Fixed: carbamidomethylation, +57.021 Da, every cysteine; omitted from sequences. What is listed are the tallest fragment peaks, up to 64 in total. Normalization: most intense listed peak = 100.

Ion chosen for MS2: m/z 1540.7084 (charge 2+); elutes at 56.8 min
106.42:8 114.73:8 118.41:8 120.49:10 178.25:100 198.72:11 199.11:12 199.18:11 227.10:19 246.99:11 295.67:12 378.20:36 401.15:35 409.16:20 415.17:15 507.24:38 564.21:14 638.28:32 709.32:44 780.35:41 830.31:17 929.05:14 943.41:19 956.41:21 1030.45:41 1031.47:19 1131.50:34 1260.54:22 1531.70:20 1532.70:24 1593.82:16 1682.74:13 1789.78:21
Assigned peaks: {"y(4)": 378.20, "y(5)": 507.24, "y(6)": 638.28, "y(7)": 709.32, "y(8)": 780.35, "y(10)": 1030.45, "y(11)": 1131.50, "y(12)": 1260.54, "y(15)": 1531.70, "b(14)-NH3": 1532.70, "internal PE(me)C": 401.15, "internal PE(me)CY": 564.21}
Candidate: GSSPE(me)CYAISLLNE(me)GTIETSYAAMEGSSK
Confidence: 0.30
Next best: other (prob. 0.70)

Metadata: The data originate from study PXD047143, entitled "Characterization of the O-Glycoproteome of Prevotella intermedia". Derived from Prevotella intermedia ATCC 25611 = DSM 20706. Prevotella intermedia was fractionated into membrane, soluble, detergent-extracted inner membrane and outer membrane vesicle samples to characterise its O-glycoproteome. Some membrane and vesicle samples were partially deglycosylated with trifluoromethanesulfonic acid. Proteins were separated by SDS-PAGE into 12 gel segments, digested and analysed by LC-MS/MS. The sample: strain: ATCC 25611. enzyme=trypsin. Recorded on Orbitrap Fusion Lumos.